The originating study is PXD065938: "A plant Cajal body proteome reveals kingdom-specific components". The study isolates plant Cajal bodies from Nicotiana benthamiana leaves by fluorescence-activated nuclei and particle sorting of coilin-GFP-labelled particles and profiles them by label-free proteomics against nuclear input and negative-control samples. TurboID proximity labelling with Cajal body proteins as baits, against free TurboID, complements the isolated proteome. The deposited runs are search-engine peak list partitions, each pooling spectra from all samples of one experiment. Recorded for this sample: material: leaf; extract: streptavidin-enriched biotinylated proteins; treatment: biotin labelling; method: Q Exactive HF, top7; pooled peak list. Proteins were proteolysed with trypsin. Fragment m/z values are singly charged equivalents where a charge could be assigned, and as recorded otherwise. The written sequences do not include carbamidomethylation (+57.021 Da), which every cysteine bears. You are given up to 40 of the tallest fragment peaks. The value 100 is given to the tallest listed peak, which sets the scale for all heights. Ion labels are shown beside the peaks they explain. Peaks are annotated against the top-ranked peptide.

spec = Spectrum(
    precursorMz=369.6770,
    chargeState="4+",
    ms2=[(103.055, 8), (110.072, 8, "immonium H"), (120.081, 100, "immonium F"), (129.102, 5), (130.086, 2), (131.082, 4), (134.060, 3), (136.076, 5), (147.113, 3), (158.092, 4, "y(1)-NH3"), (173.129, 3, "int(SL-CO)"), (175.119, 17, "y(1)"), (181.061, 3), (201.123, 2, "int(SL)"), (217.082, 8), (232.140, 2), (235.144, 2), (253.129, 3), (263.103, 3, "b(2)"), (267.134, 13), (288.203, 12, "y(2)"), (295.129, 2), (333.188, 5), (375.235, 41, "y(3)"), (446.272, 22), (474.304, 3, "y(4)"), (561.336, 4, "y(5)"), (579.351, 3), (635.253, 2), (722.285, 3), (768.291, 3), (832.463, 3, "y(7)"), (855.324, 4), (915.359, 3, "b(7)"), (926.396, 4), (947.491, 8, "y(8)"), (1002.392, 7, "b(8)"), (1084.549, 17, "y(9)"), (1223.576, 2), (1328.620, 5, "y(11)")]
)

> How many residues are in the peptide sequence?
Number of residues: 12.

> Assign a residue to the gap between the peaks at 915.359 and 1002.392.
Gap: 87.033 | Match: serine (S) | Residue mass: 87.032

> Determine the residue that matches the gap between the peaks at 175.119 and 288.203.
Between the peaks lies a gap of 113.084, matching leucine or isoleucine (L/I), for which the residue mass is 113.084.

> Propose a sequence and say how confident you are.
FDEHDRDSVSLR (0.99)